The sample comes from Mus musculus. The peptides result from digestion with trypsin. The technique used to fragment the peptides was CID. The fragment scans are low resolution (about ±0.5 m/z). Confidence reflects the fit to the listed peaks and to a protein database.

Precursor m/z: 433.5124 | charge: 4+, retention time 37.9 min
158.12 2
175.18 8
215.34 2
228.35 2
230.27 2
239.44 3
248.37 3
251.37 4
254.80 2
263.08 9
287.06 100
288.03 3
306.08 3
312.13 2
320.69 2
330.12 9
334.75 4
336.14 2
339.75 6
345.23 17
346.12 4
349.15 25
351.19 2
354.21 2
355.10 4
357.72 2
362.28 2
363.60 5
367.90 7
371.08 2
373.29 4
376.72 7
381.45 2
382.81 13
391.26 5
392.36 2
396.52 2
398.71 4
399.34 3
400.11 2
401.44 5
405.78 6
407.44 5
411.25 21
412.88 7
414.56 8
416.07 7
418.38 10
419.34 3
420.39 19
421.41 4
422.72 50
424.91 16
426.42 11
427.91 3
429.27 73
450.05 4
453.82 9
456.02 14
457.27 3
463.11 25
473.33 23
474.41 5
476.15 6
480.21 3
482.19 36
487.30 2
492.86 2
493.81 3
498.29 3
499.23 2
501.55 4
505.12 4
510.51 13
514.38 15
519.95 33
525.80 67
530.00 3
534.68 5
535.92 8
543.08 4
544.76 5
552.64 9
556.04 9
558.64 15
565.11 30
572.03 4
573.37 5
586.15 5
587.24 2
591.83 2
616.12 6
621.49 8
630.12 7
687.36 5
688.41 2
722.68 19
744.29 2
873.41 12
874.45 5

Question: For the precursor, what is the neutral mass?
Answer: 1730.020 Da, found by subtracting 1.00728 from the m/z and multiplying the difference by 4.

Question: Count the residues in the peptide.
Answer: 11 residues.

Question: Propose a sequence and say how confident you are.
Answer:
* (tmt)-RDK(tmt)GETLQGLR (confident, 98%)

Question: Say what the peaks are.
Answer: 175.18 is y1, 345.23 is y3, 349.15 is b5+++, 382.81 is b6+++, 411.25 is y9+++, 420.39 is b7+++, 429.27 is precursor-H2O++++, 463.11 is b8+++, 473.33 is y4, 474.41 is y4 M+1, 482.19 is b9+++, 519.95 is b10+++, 687.36 is y6, 688.41 is y6 M+1, 722.68 is b9++, 873.41 is y8, 874.45 is y8 M+1

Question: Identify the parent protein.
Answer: Translation initiation factor eIF2B subunit alpha (Eif2b1, Q99LC8), residues 36 to 46.

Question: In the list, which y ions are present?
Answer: y1, y3, y4, y6, y8 and y9.

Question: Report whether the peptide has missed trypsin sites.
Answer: 2, on the C-terminal side of R1 and K3.

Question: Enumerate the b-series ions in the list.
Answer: b5, b6, b7, b8, b9 and b10.